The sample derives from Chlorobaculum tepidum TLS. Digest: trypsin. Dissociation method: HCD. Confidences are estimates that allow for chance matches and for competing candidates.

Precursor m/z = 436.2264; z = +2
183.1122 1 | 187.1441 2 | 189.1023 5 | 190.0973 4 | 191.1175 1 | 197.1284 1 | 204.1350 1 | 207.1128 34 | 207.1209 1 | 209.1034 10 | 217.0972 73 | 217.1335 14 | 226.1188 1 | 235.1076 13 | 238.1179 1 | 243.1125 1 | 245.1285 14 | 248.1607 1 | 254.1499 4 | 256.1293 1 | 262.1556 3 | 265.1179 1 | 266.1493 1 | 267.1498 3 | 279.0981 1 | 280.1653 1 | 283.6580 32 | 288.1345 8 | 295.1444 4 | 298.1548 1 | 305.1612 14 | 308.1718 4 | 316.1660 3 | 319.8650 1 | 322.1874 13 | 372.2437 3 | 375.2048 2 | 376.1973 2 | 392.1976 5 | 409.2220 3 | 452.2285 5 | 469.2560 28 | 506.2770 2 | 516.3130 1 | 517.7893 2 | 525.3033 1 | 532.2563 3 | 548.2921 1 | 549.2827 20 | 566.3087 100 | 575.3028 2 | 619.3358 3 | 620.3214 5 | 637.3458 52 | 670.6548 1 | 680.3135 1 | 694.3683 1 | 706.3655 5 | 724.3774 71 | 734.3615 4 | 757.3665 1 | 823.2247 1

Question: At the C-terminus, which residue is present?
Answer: It is arginine (R).

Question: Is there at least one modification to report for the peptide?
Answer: Modifications to report: none.

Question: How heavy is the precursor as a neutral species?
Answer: 870.438 Da, found by subtracting 1.00728 from the m/z and multiplying the difference by 2.

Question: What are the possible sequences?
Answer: FSAPFFR
Estimated confidence: 0.99

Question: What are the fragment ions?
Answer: 207.1128 is a2; 217.0972 is b2-H2O; 217.1335 is int(PF-CO); 235.1076 is b2; 238.1179 is int(SAP-H2O); 245.1285 is int(PF); 256.1293 is int(SAP); 267.1498 is int(FF-CO); 283.6580 is y4²⁺; 288.1345 is b3-H2O; 295.1444 is int(FF); 305.1612 is y2-NH3; 316.1660 is int(APF); 322.1874 is y2; 392.1976 is int(PFF); 452.2285 is y3-NH3; 469.2560 is y3; 532.2563 is b5-H2O; 549.2827 is y4-NH3; 566.3087 is y4; 620.3214 is y5-NH3; 637.3458 is y5; 706.3655 is y6-H2O; 724.3774 is y6

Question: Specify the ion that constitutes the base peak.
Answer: m/z 566.3087 is assigned as y4, that is, the last 4 residues (PFFR), charge 1+.

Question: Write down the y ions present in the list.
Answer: y2, y3, y4, y5 and y6.